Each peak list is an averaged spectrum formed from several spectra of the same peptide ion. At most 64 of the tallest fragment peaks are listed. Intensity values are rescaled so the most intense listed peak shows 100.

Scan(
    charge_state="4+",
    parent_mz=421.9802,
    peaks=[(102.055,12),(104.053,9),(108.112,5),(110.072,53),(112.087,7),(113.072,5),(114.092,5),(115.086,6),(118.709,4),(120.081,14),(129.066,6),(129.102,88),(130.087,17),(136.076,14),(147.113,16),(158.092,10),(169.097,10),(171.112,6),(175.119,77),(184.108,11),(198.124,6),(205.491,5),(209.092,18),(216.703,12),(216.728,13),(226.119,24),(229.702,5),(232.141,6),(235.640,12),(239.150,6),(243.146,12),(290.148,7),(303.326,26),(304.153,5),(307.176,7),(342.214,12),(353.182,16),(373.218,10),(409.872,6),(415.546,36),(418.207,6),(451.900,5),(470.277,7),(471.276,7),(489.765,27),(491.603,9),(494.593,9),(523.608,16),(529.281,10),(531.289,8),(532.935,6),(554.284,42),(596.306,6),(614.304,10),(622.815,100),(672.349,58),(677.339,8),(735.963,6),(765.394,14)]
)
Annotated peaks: 175.119 -> y1 +R, 290.148 -> y2 +D, 418.207 -> y3 +Q, 531.289 -> y4 +I, 765.394 -> y6 +PH, 489.765 -> y8^2 +GR, 554.284 -> y9^2 +E, 622.815 -> y10^2 +H, 415.546 -> y10^3, 672.349 -> y11^2 +V, 529.281 -> y13^3 +NK, 342.214 -> b3 +VNK, 158.092 -> y1-NH3, 614.304 -> y10-NH3^2, 243.146 -> int NK, 102.055 -> imm(E), 110.072 -> imm(H), 112.087 -> imm(R-NH3)
Candidate: VNKVHEGRPHIQDR
Reliability: confident, 99%
Formula: C71H117N27O21
Intensity explained: 51%
Protein: Carbamoyl phosphate synthase large chain (carB, P00968)
Residues: 991-1004
Species: Escherichia coli
Order not shown by the fragments: N2-K3, G7-R8, P9-H10

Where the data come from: The sample was taken from Escherichia coli. Fragment ions were generated by HCD.